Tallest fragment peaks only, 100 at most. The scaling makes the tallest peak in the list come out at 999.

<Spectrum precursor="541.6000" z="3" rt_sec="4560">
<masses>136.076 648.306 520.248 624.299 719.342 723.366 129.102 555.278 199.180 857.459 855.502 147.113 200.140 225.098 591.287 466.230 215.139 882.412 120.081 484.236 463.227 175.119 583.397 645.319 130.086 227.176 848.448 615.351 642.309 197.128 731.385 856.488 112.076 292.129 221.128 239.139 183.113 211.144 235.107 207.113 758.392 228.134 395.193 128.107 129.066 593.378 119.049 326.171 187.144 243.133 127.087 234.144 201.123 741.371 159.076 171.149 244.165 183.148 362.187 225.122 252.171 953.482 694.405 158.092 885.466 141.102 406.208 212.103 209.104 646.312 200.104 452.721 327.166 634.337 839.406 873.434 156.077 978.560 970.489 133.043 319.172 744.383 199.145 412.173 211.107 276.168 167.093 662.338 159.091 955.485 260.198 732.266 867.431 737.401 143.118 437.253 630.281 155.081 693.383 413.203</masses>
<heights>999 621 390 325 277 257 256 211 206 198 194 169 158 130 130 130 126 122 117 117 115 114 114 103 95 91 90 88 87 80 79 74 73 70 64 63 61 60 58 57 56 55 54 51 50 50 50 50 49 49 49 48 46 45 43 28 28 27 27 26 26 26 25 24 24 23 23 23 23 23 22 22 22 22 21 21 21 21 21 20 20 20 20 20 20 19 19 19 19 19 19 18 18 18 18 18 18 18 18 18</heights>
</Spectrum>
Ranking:
1. [Acetyl]-PVSSAASVYAGAGGSGSR (confidence 99%)
PTMs: acetylation on the N-terminus | Molecular formula: C67H107N21O26 | Explained intensity: 55% | Bonds covered: 15 of 17 | Source protein: Keratin, type I cytoskeletal 18 (KRT18, P05783) | Position in protein: 28-45 | Organism: Homo sapiens | Observed mass: 1621.778 Da | Order not fixed by the main ion series: P1-V2, G16-S17
Explained peaks: 175.12 [y(1)]; 319.17 [y(3)]; 406.21 [y(4)]; 463.23 [y(5)]; 520.25 [y(6)]; 591.29 [y(7)]; 648.31 [y(8)]; 719.34 [y(9)]; 882.41 [y(10)]; 239.14 [b(2)]; 326.17 [b(3)]; 413.20 [b(4)]; 484.24 [b(5)]; 555.28 [b(6)]; 642.31 [b(7)]; 741.37 [b(8)]; 158.09 [y(1)-NH3]; 221.13 [b(2)-H2O]; 395.19 [b(4)-H2O]; 466.23 [b(5)-H2O]; 624.30 [b(7)-H2O]; 723.37 [b(8)-H2O]; 112.08 [a(1)]; 211.14 [a(2)]; 129.07 [internal AG]; 159.08 [internal SA]; 200.10 [internal AGA]; 207.11 [internal YA-CO]; 235.11 [internal YA]; 292.13 [internal YAG]; 136.08 [Y immonium]

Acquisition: The biological source of the sample is Homo sapiens. Experimental condition: strain: OVISE; material: cultured cells; genotype: ARID1A mutant with tet-inducible wild-type ARID1A; treatment: doxycycline (ARID1A induction); dose: 1 µg/ml; time: 96 h; medium: RPMI 1640 with 10% fetal calf serum. The protein sample was treated with trypsin for digestion. Frag. method: HCD.